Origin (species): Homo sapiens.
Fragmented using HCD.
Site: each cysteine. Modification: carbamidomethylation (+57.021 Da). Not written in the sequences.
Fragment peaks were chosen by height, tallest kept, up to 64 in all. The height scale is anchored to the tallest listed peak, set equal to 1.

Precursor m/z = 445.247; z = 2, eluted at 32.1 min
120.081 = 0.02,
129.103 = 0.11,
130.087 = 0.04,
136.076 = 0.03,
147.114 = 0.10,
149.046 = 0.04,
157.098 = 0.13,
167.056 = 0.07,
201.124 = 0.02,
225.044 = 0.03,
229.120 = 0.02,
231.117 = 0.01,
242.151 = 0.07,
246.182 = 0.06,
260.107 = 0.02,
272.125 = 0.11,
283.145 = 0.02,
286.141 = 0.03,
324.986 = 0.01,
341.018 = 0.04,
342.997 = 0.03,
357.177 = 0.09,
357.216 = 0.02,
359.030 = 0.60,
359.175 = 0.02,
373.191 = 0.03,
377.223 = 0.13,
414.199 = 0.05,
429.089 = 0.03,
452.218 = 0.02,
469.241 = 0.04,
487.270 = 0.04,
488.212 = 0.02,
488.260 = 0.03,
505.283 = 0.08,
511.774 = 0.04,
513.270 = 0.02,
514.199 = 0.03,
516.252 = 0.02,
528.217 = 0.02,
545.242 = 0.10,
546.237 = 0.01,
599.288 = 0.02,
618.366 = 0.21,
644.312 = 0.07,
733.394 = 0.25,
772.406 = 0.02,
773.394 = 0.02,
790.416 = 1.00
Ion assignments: 147.114 (y1); 246.182 (y2); 377.223 (y3); 505.283 (y4); 618.366 (y5); 733.394 (y6); 790.416 (y7); 157.098 (b2); 272.125 (b3); 513.270 (b5); 644.312 (b6); 130.087 (y1-NH3); 487.270 (y4-H2O); 488.260 (y4-NH3); 772.406 (y7-H2O); 773.394 (y7-NH3); 129.103 (a2); 201.124 (int. DL-CO); 229.120 (int. DL); 231.117 (int. MV); 242.151 (int. LQ); 260.107 (int. QM); 286.141 (int. GDL); 357.177 (int. DLQ); 359.175 (int. QMV); 373.191 (int. LQM); 414.199 (int. GDLQ)
Candidate sequences:
  VGDLQMVK | 0.99
Mods: none | Calculated monoisotopic mass: 888.4739 Da | Backbone bonds with an ion: 7 of 7 | Precursor neutral mass: 888.479 Da